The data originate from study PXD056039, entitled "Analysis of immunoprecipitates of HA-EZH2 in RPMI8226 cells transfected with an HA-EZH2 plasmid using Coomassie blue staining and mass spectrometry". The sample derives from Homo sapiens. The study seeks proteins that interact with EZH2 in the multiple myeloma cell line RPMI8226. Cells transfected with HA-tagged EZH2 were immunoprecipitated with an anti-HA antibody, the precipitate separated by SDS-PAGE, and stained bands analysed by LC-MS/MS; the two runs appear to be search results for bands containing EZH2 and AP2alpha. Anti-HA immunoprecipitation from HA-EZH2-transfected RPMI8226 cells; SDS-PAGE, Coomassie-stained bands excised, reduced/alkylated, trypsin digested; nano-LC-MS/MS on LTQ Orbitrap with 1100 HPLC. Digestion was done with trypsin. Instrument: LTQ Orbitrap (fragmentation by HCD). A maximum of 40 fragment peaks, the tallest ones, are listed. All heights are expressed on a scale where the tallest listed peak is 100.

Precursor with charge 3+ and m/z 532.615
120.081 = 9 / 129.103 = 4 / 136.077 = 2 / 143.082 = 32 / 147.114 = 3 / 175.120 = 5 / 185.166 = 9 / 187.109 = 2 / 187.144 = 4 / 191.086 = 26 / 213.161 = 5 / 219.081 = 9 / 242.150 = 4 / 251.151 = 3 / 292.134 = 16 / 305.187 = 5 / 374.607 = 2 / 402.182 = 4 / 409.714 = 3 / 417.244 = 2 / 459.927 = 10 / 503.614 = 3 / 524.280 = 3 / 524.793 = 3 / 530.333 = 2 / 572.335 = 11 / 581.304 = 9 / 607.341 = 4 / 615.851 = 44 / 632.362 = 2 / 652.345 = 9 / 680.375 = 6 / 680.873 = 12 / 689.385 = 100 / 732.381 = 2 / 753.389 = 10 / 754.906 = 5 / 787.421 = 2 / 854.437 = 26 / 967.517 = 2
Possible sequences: {"SMFSSNRQKILER": "99%"}
PTMs: none; Calculated mass: 1594.8250 Da; Organism: Homo sapiens; Observed mass: 1594.823 Da; Residues whose order the peaks leave open: S5-K9, L11-E12
Fragment matches:
  175.120 y1
  417.244 y3
  530.333 y4
  572.335 y9^2+
  615.851 y10^2+
  689.385 y11^2+
  459.927 y11^3+
  754.906 y12^2+
  219.081 b2
  607.341 y10-NH3^2+
  680.375 y11-H2O^2+
  680.873 y11-NH3^2+
  581.304 b10-H2O^2+
  191.086 a2
  120.081 imm F